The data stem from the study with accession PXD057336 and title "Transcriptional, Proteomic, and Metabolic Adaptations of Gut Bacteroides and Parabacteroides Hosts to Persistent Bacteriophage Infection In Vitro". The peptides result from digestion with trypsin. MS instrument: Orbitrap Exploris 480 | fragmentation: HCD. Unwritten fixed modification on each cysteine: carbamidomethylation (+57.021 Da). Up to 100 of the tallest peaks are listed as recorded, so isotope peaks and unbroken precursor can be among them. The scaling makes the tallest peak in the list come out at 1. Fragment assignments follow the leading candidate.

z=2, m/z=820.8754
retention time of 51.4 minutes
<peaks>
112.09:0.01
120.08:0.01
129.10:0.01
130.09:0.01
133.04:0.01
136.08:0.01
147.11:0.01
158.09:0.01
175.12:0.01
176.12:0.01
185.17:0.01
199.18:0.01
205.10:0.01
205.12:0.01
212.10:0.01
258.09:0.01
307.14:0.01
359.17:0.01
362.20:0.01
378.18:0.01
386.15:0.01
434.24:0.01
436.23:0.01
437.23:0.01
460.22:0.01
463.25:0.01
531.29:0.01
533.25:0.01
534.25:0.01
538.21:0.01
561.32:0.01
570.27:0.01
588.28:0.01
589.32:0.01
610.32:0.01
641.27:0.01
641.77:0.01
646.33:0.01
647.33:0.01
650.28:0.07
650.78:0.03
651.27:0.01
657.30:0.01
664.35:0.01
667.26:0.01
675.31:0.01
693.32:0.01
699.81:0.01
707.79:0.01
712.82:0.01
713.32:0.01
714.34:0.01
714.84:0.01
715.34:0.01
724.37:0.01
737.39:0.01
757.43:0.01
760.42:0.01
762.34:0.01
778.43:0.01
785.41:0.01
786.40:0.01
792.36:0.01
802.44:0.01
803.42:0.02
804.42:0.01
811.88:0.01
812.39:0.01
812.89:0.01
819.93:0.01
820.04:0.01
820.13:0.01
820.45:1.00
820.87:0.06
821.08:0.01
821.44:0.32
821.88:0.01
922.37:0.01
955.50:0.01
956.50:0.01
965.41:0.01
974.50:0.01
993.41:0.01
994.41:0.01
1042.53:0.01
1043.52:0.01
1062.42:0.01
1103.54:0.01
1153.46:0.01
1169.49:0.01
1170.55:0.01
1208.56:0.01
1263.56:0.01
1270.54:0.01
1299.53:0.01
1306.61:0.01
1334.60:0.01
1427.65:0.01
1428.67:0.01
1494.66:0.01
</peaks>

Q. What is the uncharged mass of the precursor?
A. Take the m/z, subtract 1.00728, multiply what remains by 2, and you get 1639.736 Da.

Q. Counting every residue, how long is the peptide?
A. Peptide length = 13 residues.

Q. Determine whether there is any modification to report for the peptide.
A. No, nothing to report.

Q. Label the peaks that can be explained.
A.
- 112.09: imm. R-NH3
- 129.10: y1-H2O
- 130.09: y1-NH3
- 133.04: imm. C(cam)
- 136.08: imm. Y
- 147.11: y1
- 199.18: a2
- 307.14: y2
- 378.18: y3
- 538.21: y4
- 641.27: y10-H2O(2+)
- 641.77: y10-NH3(2+)
- 650.28: y10(2+)
- 650.78: y10(2+) isotope
- 651.27: y10(2+) 2nd isotope
- 667.26: y5
- 707.79: y11(2+)
- 762.34: internal-PRDTYE
- 811.88: p-H2O(2+)
- 820.87: p(2+)
- 974.50: b8
- 1103.54: b9
- 1263.56: b10
- 1299.53: y10
- 1306.61: a11
- 1334.60: b11
- 1494.66: b12

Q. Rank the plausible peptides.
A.
- ILDPRDTYECACK | 0.99

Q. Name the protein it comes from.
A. Phosphoenolpyruvate carboxykinase (ATP) (pckA, A0A6N2V4I3, Bacteroides intestinalis), residues 488 to 500 (not unique: other genes encoding it, 1).